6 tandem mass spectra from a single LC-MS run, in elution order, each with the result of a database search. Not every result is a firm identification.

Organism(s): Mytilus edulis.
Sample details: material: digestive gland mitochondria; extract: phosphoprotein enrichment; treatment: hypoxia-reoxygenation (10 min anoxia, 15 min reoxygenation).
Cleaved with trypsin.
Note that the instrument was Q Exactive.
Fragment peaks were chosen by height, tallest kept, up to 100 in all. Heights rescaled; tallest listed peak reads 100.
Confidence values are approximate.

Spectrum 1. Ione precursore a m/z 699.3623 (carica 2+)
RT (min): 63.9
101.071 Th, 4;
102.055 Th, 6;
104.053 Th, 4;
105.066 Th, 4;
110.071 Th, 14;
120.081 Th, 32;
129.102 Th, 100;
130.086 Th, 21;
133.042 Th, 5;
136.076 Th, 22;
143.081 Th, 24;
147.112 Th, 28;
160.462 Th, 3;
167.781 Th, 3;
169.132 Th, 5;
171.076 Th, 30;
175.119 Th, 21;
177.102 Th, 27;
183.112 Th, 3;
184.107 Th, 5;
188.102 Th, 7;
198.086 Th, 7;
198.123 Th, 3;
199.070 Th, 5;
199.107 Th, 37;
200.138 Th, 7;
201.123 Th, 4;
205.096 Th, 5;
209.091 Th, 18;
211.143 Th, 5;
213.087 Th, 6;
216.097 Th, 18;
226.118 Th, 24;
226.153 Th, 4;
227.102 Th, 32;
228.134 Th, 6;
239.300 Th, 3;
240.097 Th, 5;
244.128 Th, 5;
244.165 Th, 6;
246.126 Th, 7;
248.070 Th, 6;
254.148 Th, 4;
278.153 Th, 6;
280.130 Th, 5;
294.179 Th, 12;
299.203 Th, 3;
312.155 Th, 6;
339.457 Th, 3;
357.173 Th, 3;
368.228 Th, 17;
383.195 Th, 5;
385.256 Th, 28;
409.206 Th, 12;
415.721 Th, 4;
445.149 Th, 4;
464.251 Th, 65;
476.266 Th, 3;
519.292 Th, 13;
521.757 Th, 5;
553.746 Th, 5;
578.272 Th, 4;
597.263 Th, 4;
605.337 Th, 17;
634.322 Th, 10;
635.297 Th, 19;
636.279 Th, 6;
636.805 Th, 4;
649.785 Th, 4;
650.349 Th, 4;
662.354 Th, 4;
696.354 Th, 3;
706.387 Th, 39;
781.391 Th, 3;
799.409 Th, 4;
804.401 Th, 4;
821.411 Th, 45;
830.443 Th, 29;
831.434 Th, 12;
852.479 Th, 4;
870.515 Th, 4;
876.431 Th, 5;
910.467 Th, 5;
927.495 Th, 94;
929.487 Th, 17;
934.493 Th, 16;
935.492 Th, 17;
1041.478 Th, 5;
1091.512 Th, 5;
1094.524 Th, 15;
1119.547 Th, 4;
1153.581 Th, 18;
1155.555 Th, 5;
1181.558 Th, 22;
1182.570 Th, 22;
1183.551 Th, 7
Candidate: DKPEPPVDLQMK picked at isotope +1 - 99%
Modifications: none; Calculated mass: 1395.7068 Da; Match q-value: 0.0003
Fragment matches: 147.112 (y(1)); 278.153 (y(2)); 519.292 (y(4)); 634.322 (y(5)); 830.443 (y(7)); 415.721 (y(7)++); 927.495 (y(8)); 464.251 (y(8)++); 1153.581 (y(10)); 244.128 (b(2)); 129.102 (y(1)-H2O); 130.086 (y(1)-NH3); 910.467 (y(8)-NH3); 226.118 (b(2)-H2O); 227.102 (b(2)-NH3); 294.179 (internal-PPV); 312.155 (internal-PVD); 357.173 (internal-DLQ); 409.206 (internal-PPVD); 650.349 (internal-PPVDLQ); 101.071 (immonium Q); 102.055 (immonium E); 104.053 (immonium M)

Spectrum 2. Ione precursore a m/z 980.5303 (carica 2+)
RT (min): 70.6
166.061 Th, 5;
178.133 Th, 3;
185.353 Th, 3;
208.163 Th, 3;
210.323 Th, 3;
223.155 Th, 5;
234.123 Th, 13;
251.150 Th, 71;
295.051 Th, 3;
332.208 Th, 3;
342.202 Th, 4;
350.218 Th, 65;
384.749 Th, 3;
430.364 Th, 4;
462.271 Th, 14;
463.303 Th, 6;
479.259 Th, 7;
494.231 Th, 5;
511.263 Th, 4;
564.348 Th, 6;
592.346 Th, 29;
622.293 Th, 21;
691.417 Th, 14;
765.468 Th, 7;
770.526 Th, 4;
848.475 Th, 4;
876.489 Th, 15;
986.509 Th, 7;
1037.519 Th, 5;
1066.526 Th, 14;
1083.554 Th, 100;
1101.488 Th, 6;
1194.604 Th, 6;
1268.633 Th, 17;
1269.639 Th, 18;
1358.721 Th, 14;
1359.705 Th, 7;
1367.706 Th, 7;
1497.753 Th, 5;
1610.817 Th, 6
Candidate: LHVIEVGQPPQGNQPFAK picked at isotope +1 - 90%
Modifications: none; Calculated mass: 1958.0374 Da; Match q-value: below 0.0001
Fragment matches: 462.271 (y(4)); 986.509 (y(9)); 1083.554 (y(10)); 1268.633 (y(12)); 1367.706 (y(13)); 251.150 (b(2)); 350.218 (b(3)); 463.303 (b(4)); 592.346 (b(5)); 691.417 (b(6)); 876.489 (b(8)); 1066.526 (y(10)-NH3); 1194.604 (y(11)-NH3); 332.208 (b(3)-H2O); 223.155 (a(2)); 564.348 (a(5)); 342.202 (internal-VIE); 479.259 (internal-HVIE); 494.231 (internal-PPQGN); 622.293 (internal-PPQGNQ); 1269.639 (y(12) iso1)

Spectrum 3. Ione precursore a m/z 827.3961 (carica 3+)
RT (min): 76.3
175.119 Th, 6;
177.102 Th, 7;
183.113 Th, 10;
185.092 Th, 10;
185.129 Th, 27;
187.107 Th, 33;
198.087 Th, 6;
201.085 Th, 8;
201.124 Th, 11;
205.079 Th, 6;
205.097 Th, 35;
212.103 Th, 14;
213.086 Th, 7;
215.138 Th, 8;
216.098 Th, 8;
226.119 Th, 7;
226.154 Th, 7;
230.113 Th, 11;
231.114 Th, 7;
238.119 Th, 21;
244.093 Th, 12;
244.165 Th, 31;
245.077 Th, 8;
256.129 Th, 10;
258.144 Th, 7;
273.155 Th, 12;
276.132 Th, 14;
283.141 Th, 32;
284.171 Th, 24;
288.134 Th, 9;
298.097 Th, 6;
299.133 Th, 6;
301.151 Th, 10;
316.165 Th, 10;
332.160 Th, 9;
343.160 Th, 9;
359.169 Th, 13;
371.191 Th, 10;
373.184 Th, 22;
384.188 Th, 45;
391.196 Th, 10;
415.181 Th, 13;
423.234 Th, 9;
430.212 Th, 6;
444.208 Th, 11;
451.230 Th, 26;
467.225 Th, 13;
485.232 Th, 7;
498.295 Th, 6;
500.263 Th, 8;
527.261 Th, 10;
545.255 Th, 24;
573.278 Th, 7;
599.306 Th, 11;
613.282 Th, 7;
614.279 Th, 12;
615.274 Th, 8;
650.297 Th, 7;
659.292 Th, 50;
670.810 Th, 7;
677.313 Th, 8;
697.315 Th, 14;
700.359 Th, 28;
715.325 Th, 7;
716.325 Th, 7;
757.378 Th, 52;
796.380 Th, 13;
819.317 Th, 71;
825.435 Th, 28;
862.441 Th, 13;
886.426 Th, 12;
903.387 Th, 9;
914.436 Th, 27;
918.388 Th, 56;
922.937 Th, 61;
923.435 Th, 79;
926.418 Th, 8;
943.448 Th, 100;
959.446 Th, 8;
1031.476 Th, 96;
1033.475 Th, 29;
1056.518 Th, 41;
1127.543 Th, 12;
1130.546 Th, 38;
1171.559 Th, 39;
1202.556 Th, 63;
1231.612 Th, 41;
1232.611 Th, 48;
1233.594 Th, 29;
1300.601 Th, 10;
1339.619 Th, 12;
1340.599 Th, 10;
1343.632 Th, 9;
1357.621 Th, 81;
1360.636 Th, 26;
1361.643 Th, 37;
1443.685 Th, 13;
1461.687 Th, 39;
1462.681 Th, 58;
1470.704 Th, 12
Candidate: SVFGATAPSAQTETVLVC(cam)NTC(cam)HK picked at isotope +2 - 98%
Modifications: carbamidomethylation on C18 and carbamidomethylation on C21; Calculated mass: 2477.1679 Da; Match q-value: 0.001
Fragment matches: 284.171 (y(2)); 444.208 (y(3)); 545.255 (y(4)); 659.292 (y(5)); 819.317 (y(6)); 918.388 (y(7)); 1031.476 (y(8)); 1130.546 (y(9)); 1231.612 (y(10)); 1360.636 (y(11)); 1461.687 (y(12)); 922.937 (y(16)++); 187.107 (b(2)); 391.196 (b(4)); 1343.632 (y(11)-NH3); 1443.685 (y(12)-H2O); 914.436 (y(16)-NH3++); 316.165 (b(3)-H2O); 373.184 (b(4)-H2O); 212.103 (internal-GAT-H2O); 230.113 (internal-GAT); 238.119 (internal-APS-H2O); 256.129 (internal-APS); 276.132 (internal-FGA); 283.141 (internal-AQT-H2O); 301.151 (internal-AQT); 384.188 (internal-PSAQ); 485.232 (internal-PSAQT); 614.279 (internal-PSAQTE); 923.435 (y(16)++ iso1); 1232.611 (y(10) iso1); 1361.643 (y(11) iso1); 1462.681 (y(12) iso1)

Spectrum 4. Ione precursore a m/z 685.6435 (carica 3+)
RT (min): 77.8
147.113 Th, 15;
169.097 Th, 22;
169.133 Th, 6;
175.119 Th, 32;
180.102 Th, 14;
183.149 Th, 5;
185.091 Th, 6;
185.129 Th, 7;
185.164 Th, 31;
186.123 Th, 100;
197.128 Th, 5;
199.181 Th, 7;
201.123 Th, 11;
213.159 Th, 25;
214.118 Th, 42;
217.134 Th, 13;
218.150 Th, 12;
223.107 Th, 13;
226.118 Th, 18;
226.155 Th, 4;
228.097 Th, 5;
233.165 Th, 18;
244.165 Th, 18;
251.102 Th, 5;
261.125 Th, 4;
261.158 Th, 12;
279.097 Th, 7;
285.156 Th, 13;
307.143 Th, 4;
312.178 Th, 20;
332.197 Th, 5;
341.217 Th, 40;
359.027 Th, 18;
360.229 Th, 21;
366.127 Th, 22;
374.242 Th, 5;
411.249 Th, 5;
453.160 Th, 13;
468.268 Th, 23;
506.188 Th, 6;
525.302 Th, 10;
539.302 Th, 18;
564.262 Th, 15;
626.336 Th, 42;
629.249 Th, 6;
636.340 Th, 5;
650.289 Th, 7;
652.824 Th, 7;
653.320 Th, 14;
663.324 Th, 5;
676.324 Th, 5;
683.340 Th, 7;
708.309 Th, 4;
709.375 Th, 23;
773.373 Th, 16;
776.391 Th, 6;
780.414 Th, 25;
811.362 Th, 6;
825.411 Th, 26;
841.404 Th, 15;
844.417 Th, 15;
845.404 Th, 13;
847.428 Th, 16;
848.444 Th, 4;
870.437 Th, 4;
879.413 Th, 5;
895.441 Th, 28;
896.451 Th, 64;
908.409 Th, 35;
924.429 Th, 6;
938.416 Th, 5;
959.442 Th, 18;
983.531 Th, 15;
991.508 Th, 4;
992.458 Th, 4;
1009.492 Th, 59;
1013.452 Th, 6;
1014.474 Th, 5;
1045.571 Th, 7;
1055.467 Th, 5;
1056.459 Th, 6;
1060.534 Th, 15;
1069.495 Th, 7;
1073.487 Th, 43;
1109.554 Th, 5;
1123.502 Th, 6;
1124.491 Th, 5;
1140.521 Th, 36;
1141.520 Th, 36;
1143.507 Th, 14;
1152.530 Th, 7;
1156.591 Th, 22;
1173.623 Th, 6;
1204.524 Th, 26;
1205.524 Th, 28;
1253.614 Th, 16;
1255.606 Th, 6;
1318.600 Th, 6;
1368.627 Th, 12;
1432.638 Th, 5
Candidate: NVASSYDLMNDAM(ox)SAGVHR picked at isotope +1 - 99%
Modifications: oxidation on M13; Calculated mass: 2052.8993 Da; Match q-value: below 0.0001
Fragment matches: 175.119 (y(1)); 312.178 (y(2)); 411.249 (y(3)); 468.268 (y(4)); 539.302 (y(5)); 626.336 (y(6)); 773.373 (y(7)); 844.417 (y(8)); 959.442 (y(9)); 1073.487 (y(10)); 1204.524 (y(11)); 1432.638 (y(13)); 214.118 (b(2)); 285.156 (b(3)); 709.375 (y(7)-CH4SO); 780.414 (y(8)-CH4SO); 895.441 (y(9)-CH4SO); 1055.467 (y(10)-H2O); 1056.459 (y(10)-NH3); 1140.521 (y(11)-CH4SO); 1253.614 (y(12)-CH4SO); 650.289 (y(12)-H2O++); 1368.627 (y(13)-CH4SO); 708.309 (y(13)-NH3++); 186.123 (a(2)); 366.127 (internal-SYD); 453.160 (internal-SSYD); 896.451 (y(9)-CH4SO iso1); 1141.520 (y(11)-CH4SO iso1); 1205.524 (y(11) iso1)

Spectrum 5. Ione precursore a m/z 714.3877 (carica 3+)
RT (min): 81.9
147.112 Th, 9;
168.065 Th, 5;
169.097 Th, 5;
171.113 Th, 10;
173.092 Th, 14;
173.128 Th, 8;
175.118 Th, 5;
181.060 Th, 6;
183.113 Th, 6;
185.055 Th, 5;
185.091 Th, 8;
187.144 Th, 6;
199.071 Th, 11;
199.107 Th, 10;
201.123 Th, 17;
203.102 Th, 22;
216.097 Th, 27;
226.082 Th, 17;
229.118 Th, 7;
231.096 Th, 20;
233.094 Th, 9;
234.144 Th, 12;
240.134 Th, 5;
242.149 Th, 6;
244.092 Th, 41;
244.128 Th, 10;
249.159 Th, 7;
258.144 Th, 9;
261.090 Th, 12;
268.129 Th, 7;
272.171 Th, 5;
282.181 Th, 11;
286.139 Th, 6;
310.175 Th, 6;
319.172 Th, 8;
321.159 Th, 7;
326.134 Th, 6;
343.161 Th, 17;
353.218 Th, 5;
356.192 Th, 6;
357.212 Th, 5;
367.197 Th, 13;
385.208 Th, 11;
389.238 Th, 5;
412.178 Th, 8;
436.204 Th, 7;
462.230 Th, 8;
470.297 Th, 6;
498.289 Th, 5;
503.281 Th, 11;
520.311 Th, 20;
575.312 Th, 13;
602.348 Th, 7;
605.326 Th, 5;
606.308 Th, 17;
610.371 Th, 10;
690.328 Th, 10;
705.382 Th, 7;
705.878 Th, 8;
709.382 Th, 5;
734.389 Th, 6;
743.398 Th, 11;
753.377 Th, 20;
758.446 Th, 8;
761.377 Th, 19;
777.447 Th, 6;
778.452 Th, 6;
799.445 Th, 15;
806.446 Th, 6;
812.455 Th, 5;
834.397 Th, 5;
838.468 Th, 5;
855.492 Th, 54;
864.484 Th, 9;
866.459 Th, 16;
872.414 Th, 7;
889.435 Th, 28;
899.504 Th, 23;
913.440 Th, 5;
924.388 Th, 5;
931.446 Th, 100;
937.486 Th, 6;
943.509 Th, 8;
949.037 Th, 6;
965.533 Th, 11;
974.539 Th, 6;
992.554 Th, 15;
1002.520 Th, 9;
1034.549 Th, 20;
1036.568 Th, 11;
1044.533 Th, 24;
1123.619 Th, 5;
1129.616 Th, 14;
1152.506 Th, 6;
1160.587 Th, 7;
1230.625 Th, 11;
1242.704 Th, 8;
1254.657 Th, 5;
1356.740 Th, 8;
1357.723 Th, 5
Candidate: NEVSILQNLHHPGVVNLEK picked at isotope +1 - 99%
Modifications: none; Calculated mass: 2139.1437 Da; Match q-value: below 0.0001
Fragment matches: 147.112 (y(1)); 389.238 (y(3)); 503.281 (y(4)); 602.348 (y(5)); 758.446 (y(7)); 855.492 (y(8)); 992.554 (y(9)); 1129.616 (y(10)); 1242.704 (y(11)); 1356.740 (y(12)); 799.445 (y(14)++); 899.504 (y(16)++); 949.037 (y(17)++); 244.092 (b(2)); 343.161 (b(3)); 258.144 (y(2)-H2O); 838.468 (y(8)-NH3); 974.539 (y(9)-H2O); 734.389 (y(13)-NH3++); 226.082 (b(2)-H2O); 326.134 (b(3)-NH3); 412.178 (b(4)-H2O); 216.097 (a(2)); 353.218 (internal-PGVV); 356.192 (internal-LQN)

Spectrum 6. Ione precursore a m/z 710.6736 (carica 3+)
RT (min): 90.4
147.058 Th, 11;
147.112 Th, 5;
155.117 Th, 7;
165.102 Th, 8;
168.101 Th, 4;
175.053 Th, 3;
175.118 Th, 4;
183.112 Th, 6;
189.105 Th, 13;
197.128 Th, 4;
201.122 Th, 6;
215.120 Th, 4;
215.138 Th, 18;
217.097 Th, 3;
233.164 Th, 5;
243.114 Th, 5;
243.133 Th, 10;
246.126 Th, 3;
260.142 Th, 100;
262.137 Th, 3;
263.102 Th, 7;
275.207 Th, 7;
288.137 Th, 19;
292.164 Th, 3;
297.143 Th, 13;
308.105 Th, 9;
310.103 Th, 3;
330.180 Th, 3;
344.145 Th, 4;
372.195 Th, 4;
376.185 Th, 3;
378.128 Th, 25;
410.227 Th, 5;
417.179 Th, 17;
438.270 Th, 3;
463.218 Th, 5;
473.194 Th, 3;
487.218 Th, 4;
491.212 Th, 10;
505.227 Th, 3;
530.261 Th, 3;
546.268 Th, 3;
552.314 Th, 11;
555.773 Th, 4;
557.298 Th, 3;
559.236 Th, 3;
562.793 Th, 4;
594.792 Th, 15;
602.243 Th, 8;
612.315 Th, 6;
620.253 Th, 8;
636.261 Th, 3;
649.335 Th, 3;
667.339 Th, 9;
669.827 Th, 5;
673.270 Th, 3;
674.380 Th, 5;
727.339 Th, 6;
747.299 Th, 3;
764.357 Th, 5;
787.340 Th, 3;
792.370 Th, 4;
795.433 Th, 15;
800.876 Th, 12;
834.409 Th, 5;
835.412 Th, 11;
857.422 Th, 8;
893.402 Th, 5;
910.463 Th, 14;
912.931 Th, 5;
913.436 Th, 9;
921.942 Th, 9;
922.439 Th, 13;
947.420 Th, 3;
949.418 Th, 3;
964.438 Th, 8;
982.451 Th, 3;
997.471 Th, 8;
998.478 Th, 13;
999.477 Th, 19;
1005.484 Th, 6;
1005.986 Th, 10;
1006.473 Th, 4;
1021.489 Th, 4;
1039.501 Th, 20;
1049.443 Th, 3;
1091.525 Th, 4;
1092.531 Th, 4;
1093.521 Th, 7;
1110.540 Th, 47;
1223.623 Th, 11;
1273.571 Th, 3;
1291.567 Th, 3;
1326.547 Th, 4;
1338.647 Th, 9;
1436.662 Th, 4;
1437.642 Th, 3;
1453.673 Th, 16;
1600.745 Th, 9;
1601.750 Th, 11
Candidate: C(pam)IELFDDIAEDKDNYKK - 75%
Fragment matches: 147.112 (y(1)); 275.207 (y(2)); 438.270 (y(3)); 552.314 (y(4)); 667.339 (y(5)); 795.433 (y(6)); 910.463 (y(7)); 1039.501 (y(8)); 1110.540 (y(9)); 555.773 (y(9)++); 1223.623 (y(10)); 612.315 (y(10)++); 1338.647 (y(11)); 669.827 (y(11)++); 1453.673 (y(12)); 727.339 (y(12)++); 1600.745 (y(13)); 800.876 (y(13)++); 857.422 (y(14)++); 921.942 (y(15)++); 288.137 (b(2)); 417.179 (b(3)); 530.261 (b(4)); 649.335 (y(5)-H2O); 1021.489 (y(8)-H2O); 1092.531 (y(9)-H2O); 1093.521 (y(9)-NH3); 1436.662 (y(12)-NH3); 912.931 (y(15)-H2O++); 147.058 (a(1)); 260.142 (a(2)); 215.138 (internal-IE-CO); 243.133 (internal-IE); 263.102 (internal-FD); 292.164 (internal-YK); 344.145 (internal-DDI); 376.185 (internal-LFD); 378.128 (internal-FDD); 473.194 (internal-DKDN); 491.212 (internal-LFDD); 505.227 (internal-ELFD); 913.436 (y(15)-H2O++ iso1); 922.439 (y(15)++ iso1); 1601.750 (y(13) iso1)